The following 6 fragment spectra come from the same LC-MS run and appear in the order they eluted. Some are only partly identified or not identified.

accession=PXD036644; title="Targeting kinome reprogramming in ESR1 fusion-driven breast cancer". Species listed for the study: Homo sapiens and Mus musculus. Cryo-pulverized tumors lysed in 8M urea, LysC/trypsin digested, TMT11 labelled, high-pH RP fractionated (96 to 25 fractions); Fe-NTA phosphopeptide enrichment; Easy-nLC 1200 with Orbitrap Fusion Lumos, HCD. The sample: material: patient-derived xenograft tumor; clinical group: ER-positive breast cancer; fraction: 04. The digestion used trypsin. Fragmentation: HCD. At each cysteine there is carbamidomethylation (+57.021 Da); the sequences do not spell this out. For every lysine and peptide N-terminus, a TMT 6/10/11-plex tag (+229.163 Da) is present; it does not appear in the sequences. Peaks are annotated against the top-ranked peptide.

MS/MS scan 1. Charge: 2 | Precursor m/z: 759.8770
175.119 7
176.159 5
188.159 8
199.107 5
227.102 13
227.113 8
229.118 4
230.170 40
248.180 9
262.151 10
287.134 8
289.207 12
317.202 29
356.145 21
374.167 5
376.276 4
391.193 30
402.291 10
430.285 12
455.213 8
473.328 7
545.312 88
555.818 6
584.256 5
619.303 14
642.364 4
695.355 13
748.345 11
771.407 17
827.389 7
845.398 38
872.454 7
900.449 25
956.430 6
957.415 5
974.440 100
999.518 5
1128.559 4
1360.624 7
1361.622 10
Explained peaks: y3 +SRE = 391.193; y5 +VE = 619.303; y6 +E = 748.345; y8 +PE = 974.440; b1 +S = 317.202; b2 +I = 430.285; b3 +D = 545.312; b4 +P = 642.364; b5 +E = 771.407; b6 +E = 900.449; b7 +V = 999.518; b8 +E = 1128.559; y2-NH3 = 287.134; y3-NH3 = 374.167; y8-H2O = 956.430; y8-NH3 = 957.415; a1 = 289.207; a2 = 402.291; a6 = 872.454; PE-CO internal = 199.107; PE internal = 227.102; ID internal = 229.118; PEE internal = 356.145; IDPE internal = 455.213; PEEVE internal = 584.256; intact tag = 230.170
Hits:
* SIDPEEVESRE - 99%

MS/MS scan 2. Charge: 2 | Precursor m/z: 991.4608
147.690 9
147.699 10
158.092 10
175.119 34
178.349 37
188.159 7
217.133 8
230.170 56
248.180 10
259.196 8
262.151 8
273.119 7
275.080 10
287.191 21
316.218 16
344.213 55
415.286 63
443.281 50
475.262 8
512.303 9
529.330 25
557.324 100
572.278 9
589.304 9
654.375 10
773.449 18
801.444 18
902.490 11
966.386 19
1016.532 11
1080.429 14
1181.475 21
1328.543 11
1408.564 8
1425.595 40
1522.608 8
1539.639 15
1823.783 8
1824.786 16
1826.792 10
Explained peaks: y1 +R = 175.119; y2 +S = 262.151; y4 +NV = 475.262; y5 +N = 589.304; y8 +GCC = 966.386; y9 +N = 1080.429; y10 +T = 1181.475; y11 +F = 1328.543; y12 +P = 1425.595; y13 +N = 1539.639; b1 +G = 287.191; b2 +G = 344.213; b3 +V = 443.281; b4 +N = 557.324; b5 +P = 654.375; b6 +F = 801.444; b7 +T = 902.490; b8 +N = 1016.532; y1-NH3 = 158.092; y5-NH3 = 572.278; y12-NH3 = 1408.564; y13-NH3 = 1522.608; a1 = 259.196; a2 = 316.218; a3 = 415.286; a4 = 529.330; a6 = 773.449; TNG internal = 273.119; CN internal = 275.080; intact tag = 230.170
Hits:
* GGVNPFTNGCCNNVSR - 99%

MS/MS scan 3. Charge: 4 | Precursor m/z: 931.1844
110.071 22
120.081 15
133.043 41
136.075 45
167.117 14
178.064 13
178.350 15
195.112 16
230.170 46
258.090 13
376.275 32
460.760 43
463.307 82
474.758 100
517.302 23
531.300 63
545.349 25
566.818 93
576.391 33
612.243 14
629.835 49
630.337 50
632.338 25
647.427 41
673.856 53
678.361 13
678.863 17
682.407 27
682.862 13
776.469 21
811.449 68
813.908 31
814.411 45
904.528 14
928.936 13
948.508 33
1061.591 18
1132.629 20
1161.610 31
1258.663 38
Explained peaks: y1 +K = 376.275; y2 +S = 463.307; y3 +I = 576.391; y4 +A = 647.427; y5 +E = 776.469; y6 +Q = 904.528; y8 +PC = 1161.610; y9 +P = 1258.663; y9++ = 629.835; y10++ +P = 678.361; b3 +TLT = 545.349; b4 +H = 682.407; b5 +E = 811.449; b6 +H = 948.508; b6++ = 474.758; b7 +L = 1061.591; b7++ = 531.300; b8 +A = 1132.629; b8++ = 566.818; b9++ +M = 632.338; b10++ +T = 682.862; b12++ +FD = 813.908; b10-H2O++ = 673.856; PP-CO internal = 167.117; PP internal = 195.112; CP internal = 258.090; PPCQE internal = 612.243; Imm-H = 110.071; Imm-F = 120.081; Imm-C(cam) = 133.043; Imm-Y = 136.075; intact tag = 230.170; y9++ isotope = 630.337; y10++ isotope = 678.863; b12++ isotope = 814.411
Hits:
* TLTHEHLAMTFDCCYCPPPPCQEAISK - 99%

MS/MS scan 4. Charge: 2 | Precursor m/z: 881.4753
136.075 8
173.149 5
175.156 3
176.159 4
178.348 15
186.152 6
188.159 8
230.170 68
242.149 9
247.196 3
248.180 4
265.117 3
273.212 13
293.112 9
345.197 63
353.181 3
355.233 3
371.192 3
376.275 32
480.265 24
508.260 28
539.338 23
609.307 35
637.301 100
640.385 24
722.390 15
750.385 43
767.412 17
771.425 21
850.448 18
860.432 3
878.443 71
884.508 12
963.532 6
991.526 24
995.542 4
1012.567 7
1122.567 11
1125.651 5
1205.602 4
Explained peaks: y1 +K = 376.275; y2 +Y = 539.338; y3 +T = 640.385; y4 +M = 771.425; y5 +L = 884.508; y6 +Q = 1012.567; y7 +L = 1125.651; b1 +D = 345.197; b2 +Y = 508.260; b3 +E = 637.301; b4 +L = 750.385; b5 +Q = 878.443; b6 +L = 991.526; b7 +M = 1122.567; y6-NH3 = 995.542; b5-H2O = 860.432; b8-H2O = 1205.602; a2 = 480.265; a3 = 609.307; a4 = 722.390; a5 = 850.448; a6 = 963.532; LQ internal = 242.149; TY internal = 265.117; YE internal = 293.112; ELQ-H2O internal = 353.181; LQL internal = 355.233; ELQ internal = 371.192; Imm-Y = 136.075; intact tag = 230.170
Hits:
* DYELQLMTYK - 99%

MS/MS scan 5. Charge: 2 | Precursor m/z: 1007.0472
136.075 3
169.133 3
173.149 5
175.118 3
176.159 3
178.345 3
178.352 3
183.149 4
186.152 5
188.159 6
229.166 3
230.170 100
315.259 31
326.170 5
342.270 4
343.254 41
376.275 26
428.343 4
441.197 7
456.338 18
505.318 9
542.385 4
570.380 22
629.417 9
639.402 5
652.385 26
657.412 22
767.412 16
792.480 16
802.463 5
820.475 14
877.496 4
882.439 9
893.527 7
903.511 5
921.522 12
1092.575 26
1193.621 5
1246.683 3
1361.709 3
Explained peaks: y1 +K = 376.275; y2 +E = 505.318; y3 +F = 652.385; y4 +D = 767.412; y5 +D = 882.439; y7 +PI = 1092.575; y8 +T = 1193.621; b1 +I = 343.254; b2 +L = 456.338; b3 +N = 570.380; b4 +S = 657.412; b5 +Y = 820.475; b6 +T = 921.522; b9 +PID = 1246.683; b10 +D = 1361.709; b4-H2O = 639.402; b5-H2O = 802.463; b6-H2O = 903.511; a1 = 315.259; a2 = 428.343; a3 = 542.385; a4 = 629.417; a5 = 792.480; a6 = 893.527; PID internal = 326.170; PIDD internal = 441.197; Imm-Y = 136.075; intact tag = 230.170
Hits:
* ILNSYTPIDDFEK - 99%

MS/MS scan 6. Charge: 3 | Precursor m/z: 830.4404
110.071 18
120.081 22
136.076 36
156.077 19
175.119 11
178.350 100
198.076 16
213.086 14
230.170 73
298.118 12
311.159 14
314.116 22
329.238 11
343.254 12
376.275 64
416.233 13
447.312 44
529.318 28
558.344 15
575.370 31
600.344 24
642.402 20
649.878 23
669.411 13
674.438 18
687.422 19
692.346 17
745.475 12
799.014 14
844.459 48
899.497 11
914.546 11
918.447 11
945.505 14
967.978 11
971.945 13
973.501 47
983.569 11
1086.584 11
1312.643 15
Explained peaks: y1 +R = 175.119; b1 +V = 329.238; b5 = 687.422; b7 +LN = 914.546; y6-CH4SO = 692.346; b5-H2O = 669.411; b8-H2O = 983.569; Imm-H = 110.071; Imm-F = 120.081; intact tag = 230.170
Hits:
* VLASSLNSLPDFFLPEAM[+15.9949]HR - 60%